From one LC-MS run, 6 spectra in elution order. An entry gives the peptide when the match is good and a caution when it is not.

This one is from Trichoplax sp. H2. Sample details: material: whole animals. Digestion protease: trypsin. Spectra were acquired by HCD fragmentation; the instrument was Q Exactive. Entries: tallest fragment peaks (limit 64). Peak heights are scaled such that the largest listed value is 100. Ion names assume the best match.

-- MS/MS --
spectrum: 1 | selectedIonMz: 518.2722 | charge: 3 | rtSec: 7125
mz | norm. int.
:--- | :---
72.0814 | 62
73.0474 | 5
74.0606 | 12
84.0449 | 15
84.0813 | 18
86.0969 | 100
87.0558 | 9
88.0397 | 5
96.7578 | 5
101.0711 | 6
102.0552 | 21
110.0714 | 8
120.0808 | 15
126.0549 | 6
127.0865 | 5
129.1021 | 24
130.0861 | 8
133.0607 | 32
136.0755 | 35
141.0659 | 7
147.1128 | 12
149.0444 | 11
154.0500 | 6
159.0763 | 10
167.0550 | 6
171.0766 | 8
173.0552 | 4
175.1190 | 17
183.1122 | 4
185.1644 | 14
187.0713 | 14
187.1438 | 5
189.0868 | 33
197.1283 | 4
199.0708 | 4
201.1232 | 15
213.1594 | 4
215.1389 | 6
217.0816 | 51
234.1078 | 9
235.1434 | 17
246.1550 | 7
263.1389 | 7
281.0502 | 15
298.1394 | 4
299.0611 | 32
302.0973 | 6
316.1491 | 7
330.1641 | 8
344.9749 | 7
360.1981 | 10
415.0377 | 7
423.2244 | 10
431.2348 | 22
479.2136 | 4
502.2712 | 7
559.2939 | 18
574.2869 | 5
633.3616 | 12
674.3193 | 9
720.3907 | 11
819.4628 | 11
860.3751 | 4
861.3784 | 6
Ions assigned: 147.1128 is y1 +K, 74.0606 is y1(2+), 201.1232 is b2 +TV, 574.2869 is b5 +PFE, 129.1021 is y1-H2O, 130.0861 is y1-NH3, 183.1122 is b2-H2O, 72.0814 is V immonium, 84.0449 is E-H2O immonium, 84.0813 is K-NH3 immonium, 86.0969 is L/I immonium, 87.0558 is N immonium, 101.0711 is Q immonium, 102.0552 is E immonium, 120.0808 is F immonium
Peptide: TVPFESFQVGSNIK
How sure: unlikely, 25%

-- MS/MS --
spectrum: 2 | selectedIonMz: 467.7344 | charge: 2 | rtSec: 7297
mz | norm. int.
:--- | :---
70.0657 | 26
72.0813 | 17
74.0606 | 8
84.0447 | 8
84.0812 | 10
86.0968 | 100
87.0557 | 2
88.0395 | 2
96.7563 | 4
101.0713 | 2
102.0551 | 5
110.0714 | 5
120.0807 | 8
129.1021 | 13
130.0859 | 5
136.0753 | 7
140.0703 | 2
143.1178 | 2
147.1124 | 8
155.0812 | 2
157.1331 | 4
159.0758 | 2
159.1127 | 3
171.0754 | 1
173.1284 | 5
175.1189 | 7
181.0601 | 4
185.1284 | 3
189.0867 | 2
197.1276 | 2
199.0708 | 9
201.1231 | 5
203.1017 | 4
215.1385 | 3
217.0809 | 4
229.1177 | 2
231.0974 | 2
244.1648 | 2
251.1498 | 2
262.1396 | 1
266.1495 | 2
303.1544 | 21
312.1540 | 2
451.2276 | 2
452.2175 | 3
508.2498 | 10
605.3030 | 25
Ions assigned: 175.1189 is y1 +R, 451.2276 is y3 +FE, 508.2498 is y4 +G, 605.3030 is y5 +P, 303.1544 is y5(2+), 217.0809 is b2 +ES, 199.0708 is b2-H2O, 312.1540 is b3-H2O, 102.0551 is a1, 189.0867 is a2, 155.0812 is int PG, 173.1284 is int SL-CO, 201.1231 is int SL, 70.0657 is P immonium, 84.0447 is E-H2O immonium, 86.0968 is L/I immonium, 120.0807 is F immonium
Peptide: ESLPGFER
How sure: likely, 80%

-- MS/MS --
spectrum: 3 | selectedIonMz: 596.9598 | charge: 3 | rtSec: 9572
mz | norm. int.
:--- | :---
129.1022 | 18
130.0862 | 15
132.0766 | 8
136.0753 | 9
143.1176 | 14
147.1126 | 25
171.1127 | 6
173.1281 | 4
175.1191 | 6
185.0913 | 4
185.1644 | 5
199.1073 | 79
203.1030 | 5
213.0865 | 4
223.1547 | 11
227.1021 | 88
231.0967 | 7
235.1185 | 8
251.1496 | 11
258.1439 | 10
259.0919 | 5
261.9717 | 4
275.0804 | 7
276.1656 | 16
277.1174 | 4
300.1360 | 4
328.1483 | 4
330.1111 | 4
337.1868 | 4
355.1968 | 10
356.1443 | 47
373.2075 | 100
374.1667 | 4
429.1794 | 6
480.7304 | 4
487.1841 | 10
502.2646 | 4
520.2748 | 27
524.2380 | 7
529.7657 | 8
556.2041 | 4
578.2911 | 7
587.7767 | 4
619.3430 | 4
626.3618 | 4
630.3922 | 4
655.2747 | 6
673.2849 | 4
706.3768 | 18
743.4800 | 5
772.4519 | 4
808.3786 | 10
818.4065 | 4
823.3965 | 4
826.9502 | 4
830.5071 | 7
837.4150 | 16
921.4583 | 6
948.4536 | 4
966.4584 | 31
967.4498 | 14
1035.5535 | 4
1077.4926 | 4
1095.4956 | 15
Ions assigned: 175.1191 is y1 +R, 276.1656 is y2 +T, 808.3786 is y8, 921.4583 is y9 +I, 529.7657 is y10(2+) +H, 578.2911 is y11(2+) +P, 275.0804 is b2 +NC(cam), 374.1667 is y3-NH3
Peptide: NC(cam)VIFPHIGSATTDTR
How sure: likely, 75%
Likely co-fragmented peptide: HLEINTDHSIIQTLR [z=3] - 251.1496 is b2, 630.3922 is y5, 743.4800 is y6, 823.3965 is b7, 830.5071 is y7

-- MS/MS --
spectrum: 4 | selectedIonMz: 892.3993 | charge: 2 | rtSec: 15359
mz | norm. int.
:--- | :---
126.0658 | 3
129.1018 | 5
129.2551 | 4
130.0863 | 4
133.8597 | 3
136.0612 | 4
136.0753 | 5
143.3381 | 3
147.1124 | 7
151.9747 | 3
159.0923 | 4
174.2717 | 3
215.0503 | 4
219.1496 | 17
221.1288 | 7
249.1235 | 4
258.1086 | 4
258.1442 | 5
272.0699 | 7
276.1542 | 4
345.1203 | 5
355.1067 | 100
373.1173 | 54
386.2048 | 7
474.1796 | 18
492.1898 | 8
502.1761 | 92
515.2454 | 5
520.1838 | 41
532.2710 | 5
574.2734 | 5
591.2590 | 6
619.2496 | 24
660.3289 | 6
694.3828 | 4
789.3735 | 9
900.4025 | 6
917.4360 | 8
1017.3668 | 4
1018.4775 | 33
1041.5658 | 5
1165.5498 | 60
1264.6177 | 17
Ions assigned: no ion series assigned
Peptide: unknown

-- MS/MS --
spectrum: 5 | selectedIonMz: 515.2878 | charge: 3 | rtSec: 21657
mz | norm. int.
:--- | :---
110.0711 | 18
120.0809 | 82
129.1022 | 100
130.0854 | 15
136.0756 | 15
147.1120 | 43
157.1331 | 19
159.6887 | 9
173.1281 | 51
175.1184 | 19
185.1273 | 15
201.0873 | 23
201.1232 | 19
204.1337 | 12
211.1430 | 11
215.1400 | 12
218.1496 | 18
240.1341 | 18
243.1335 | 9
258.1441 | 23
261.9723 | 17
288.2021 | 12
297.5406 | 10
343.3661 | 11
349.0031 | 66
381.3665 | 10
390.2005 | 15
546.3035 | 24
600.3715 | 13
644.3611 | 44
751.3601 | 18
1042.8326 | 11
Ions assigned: no ion series assigned
Peptide: unassigned

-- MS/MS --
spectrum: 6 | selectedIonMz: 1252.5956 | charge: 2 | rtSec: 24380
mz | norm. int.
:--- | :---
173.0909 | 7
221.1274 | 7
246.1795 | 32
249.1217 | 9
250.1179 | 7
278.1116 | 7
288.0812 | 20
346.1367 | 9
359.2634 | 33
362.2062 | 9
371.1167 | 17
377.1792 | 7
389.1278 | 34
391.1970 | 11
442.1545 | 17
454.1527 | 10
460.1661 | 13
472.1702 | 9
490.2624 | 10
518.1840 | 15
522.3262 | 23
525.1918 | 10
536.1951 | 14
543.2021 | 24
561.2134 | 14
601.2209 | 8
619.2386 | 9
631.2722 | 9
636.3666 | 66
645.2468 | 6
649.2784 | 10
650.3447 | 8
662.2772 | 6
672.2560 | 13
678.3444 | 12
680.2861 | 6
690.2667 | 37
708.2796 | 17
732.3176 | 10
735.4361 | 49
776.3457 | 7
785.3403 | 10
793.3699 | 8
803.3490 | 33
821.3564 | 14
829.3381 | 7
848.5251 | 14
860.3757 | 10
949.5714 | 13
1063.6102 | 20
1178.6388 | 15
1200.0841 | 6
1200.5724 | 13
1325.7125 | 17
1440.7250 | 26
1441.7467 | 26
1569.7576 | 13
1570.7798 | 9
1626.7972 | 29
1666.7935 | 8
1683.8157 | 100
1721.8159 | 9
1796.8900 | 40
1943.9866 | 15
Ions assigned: no ion series assigned
Peptide: not identified